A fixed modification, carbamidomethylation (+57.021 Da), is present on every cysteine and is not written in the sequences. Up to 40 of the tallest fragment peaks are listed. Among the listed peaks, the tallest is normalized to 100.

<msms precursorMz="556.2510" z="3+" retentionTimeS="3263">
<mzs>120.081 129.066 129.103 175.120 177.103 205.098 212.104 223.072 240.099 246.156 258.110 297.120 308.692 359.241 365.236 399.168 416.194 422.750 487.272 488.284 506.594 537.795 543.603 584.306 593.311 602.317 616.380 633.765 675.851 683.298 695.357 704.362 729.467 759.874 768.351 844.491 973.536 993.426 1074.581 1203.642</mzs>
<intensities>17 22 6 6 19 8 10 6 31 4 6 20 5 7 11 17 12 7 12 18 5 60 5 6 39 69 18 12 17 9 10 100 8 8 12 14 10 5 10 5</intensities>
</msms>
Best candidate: MGIVSWGEGCDRDGK (60%)
Observed mass: 1665.731 Da
What each peak is: [(768.351, "y14++"), (633.765, "y11++"), (683.298, "y12++"), (129.103, "y1-H2O")]

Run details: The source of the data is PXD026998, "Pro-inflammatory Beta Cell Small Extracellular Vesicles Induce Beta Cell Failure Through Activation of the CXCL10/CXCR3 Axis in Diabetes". The sample is from Mus musculus. Sample conditions: strain: MIN6; material: small extracellular vesicles from beta cells; treatment: pro-inflammatory cytokines. Enzyme used for proteolysis: trypsin. The instrument was Orbitrap Fusion Lumos, and the fragmentation method was HCD.